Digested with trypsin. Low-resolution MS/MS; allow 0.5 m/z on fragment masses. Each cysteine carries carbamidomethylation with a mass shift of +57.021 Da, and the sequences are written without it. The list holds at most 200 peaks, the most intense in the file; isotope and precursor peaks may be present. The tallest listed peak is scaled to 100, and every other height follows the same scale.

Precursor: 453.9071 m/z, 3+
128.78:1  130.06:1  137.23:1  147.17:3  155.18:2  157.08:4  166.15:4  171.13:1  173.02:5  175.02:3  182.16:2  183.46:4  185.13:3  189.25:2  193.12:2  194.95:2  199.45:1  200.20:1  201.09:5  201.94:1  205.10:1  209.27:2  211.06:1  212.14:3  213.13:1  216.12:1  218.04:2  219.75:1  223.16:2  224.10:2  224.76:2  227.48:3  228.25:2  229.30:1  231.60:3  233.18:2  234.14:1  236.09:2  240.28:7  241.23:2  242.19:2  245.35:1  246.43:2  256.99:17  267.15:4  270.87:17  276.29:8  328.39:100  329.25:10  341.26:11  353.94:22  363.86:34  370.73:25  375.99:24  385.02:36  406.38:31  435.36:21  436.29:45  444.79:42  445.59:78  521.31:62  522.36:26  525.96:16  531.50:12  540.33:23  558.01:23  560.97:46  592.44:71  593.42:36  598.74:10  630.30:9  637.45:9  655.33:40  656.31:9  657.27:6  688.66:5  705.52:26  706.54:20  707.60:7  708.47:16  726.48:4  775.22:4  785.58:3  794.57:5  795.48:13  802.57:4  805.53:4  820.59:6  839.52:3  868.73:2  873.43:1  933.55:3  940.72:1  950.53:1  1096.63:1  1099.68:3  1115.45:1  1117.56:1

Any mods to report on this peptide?
Affirmative: cyclisation to pyroglutamate on the N-terminus.

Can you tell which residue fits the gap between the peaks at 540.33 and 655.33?
Observed difference: 115.00. Matching residue: aspartate (D). Residue mass: 115.03.

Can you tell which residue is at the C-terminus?
Lysine, written K.

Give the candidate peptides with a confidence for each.
[-17.0265]-QKYHDLAFQVK
Confidence: high, 99%
Could also be: -

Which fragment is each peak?
147.17 is y1+, 212.14 is a2+, 240.28 is b2+, 256.99 is b6+++, 270.87 is b4++, 328.39 is b5++, 375.99 is b6-H2O++, 385.02 is b6++, 521.31 is y4+, 540.33 is b4+, 558.01 is b9++, 560.97 is y9++, 592.44 is y5+, 593.42 is y5+ M+1, 655.33 is b5+, 656.31 is b5+ M+1, 705.52 is y6+, 802.57 is y7-H2O+, 820.59 is y7+, 839.52 is b7+

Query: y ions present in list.
y1, y4, y5, y6, y7 and y9.

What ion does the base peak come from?
m/z 328.39 is b5++: the first 5 residues (QKYHD), charge 2+.

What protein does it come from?
Protein capicua homolog (CIC, Q96RK0), residues 1156 to 1166.

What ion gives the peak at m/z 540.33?
The signal at m/z 540.33 is annotated b4+: the first 4 residues (QKYH), charge 1+.